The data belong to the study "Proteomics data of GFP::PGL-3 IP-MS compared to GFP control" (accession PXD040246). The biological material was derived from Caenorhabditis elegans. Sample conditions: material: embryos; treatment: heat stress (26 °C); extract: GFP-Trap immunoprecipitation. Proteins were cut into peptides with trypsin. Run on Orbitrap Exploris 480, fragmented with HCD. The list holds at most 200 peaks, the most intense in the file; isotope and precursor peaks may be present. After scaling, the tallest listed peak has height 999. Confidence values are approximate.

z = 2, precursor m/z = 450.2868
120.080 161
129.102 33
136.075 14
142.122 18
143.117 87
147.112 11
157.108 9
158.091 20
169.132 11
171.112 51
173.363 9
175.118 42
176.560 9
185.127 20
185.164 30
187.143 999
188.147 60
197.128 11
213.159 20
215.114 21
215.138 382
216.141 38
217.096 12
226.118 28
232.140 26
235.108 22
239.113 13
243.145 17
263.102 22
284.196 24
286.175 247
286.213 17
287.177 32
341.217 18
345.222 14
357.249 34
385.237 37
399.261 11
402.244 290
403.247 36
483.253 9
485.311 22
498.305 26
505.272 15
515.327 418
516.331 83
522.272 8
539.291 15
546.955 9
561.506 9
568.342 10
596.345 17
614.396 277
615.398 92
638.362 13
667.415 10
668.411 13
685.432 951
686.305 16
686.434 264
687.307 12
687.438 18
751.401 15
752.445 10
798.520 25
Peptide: TLAVLGLGR (0.99)
Mods: none
Formula: C40H74N12O11
Monoisotopic mass: 898.5600 Da
Precursor error: -1.1 ppm
Explained intensity: 87%
From protein: D-3-phosphoglycerate dehydrogenase (phdh-1, O17626)
Protein's organism: Caenorhabditis elegans
Observed mass: 898.559 Da
Residues the ladder does not order: none
Fragment ions:
143.117,internal AV-CO
157.108,y1-H2O
158.091,y1-NH3
171.112,internal AV
175.118,y1
185.127,internal LA
185.164,internal VL-CO
187.143,a2
188.147,a2 iso1
197.128,b2-H2O
213.159,internal VL
215.114,y2-NH3
215.138,b2
216.141,b2 iso1
232.140,y2
284.196,internal LAV
286.175,b3
287.177,b3 iso1
341.217,internal AVLG
345.222,y3
402.244,y4
403.247,y4 iso1
498.305,y5-NH3
515.327,y5
516.331,y5 iso1
614.396,y6
615.398,y6 iso1
668.411,y7-NH3
685.432,y7
686.434,y7 iso1
687.438,y7 iso2
798.520,y8